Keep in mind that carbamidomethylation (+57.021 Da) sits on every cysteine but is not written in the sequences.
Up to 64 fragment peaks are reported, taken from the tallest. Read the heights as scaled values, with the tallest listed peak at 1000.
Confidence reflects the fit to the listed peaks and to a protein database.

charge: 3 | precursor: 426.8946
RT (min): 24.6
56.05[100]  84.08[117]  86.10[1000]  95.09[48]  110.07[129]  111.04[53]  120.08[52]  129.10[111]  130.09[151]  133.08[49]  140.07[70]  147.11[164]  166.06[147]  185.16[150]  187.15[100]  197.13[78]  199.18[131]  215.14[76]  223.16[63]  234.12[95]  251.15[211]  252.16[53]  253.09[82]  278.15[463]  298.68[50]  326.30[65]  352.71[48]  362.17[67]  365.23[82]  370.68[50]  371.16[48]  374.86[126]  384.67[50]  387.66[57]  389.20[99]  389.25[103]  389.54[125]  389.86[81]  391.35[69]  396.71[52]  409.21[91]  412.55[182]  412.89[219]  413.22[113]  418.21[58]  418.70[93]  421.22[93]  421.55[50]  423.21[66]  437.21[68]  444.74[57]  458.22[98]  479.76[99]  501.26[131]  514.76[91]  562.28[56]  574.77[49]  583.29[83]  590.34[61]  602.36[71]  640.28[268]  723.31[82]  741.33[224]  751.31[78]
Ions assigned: [(86.10, "imm L/I"), (278.15, "y2"), (251.15, "b2"), (147.11, "y1"), (130.09, "y1-17"), (501.26, "b8^2+"), (110.07, "imm H"), (84.08, "imm K-17"), (129.10, "y1-18"), (458.22, "y7^2+"), (421.22, "parent-17^3+"), (514.76, "y8^2+"), (583.29, "y9^2+"), (223.16, "a2")]
Proposed peptide: IHIVK[+43.0058]DHDMK (prob. 0.80)

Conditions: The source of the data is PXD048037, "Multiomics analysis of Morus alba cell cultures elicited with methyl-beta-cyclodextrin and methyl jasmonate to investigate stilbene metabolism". Sample organism: Morus alba. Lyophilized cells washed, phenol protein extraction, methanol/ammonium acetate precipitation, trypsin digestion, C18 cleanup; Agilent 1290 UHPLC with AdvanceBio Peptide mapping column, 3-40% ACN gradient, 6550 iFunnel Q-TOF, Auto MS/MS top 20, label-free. Digested with trypsin. Spectra were acquired by CID fragmentation; the instrument was 6550 iFunnel Q-TOF LC/MS.